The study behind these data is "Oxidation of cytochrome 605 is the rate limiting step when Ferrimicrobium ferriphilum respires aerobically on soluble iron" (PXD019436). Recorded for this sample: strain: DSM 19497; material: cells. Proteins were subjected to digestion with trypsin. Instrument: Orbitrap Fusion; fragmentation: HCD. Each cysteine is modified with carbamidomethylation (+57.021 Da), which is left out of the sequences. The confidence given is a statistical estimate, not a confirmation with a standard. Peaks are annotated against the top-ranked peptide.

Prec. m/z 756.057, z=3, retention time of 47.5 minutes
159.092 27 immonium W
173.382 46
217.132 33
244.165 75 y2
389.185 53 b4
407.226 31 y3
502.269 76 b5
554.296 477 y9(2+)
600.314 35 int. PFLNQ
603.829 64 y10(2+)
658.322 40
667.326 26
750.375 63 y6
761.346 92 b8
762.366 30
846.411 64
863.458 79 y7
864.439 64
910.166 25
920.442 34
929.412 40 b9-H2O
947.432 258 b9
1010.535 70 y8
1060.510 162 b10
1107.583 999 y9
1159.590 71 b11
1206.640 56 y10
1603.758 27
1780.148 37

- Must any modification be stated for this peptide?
  Yes, it bears oxidation on M3.

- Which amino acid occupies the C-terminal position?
  Lysine [K].

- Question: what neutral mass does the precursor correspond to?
  The calculation (m/z − 1.00728) × 3 returns 2265.149 Da.

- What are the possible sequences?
  AAM[+15.9949]VLSGDWLVPFLNQTYPK [0.99]